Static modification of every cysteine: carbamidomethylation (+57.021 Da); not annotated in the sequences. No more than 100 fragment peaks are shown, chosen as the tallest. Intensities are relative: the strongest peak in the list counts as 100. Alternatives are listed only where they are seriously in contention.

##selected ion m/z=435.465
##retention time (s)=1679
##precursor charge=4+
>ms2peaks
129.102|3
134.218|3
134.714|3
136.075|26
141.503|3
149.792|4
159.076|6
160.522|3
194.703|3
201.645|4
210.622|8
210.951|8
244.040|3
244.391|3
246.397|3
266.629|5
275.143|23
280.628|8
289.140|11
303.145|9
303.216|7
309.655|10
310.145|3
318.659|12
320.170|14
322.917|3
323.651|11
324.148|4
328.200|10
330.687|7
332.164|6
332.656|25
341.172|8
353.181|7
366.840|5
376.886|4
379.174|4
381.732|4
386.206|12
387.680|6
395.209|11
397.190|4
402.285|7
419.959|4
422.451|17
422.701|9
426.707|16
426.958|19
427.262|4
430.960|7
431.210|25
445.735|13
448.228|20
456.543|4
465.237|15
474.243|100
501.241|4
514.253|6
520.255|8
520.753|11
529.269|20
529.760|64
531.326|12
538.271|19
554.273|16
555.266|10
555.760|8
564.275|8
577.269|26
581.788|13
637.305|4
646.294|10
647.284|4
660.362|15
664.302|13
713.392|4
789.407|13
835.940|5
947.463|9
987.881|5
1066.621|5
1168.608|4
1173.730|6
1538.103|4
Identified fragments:
y(2): 303.216
y(3): 402.285
y(3)++: 201.645
y(4): 531.326
y(5): 660.362
y(5)++: 330.687
y(6): 789.407
y(6)++: 395.209
y(7)++: 445.735
y(8): 947.463
y(8)++: 474.243
y(9)++: 538.271
y(10)++: 581.788
y(11)+++: 431.210
b(2): 320.170
b(3): 448.228
b(4): 577.269
b(4)++: 289.140
b(5): 664.302
b(5)++: 332.656
y(1)-H2O: 129.102
y(6)-H2O++: 386.206
y(8)-H2O++: 465.237
y(9)-H2O++: 529.269
y(9)-NH3++: 529.760
y(11)-H2O++: 637.305
b(2)-NH3: 303.145
b(4)-NH3++: 280.628
b(5)-H2O: 646.294
b(5)-NH3: 647.284
b(5)-H2O++: 323.651
b(5)-NH3++: 324.148
b(6)-H2O++: 387.680
p-H2O++++: 430.960
int. GT: 159.076
int. RQES: 501.241
immonium Y: 136.075
Candidate peptides:
* YRQESQGTEEEVRK: confident
Elemental formula: C71H115N23O28 | Monoisotopic mass: 1737.8282 Da | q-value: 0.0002 | Protein match: Pre-mRNA-splicing factor cwf15 (cwf15, P78794) | Organism: Schizosaccharomyces pombe | Measured neutral mass: 1737.831 Da | Order not shown by the fragments: Y1-R2, R13-K14

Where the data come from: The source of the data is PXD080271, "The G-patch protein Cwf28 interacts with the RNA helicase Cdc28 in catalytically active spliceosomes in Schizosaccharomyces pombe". Sample species: Schizosaccharomyces pombe. Recorded for this sample: strain: h- cwf28-TAP::KanMX4; genotype: Cwf28 C-terminally TAP-tagged; material: tandem affinity purification eluate from cells; treatment: bait: Cwf28-TAP; medium: YE + 5S, 32 °C; extract: tandem affinity purification, tryptic digest. Digestion of the proteins employed trypsin. The mass spectrometer used was LTQ Orbitrap Elite, with HCD as the fragmentation method.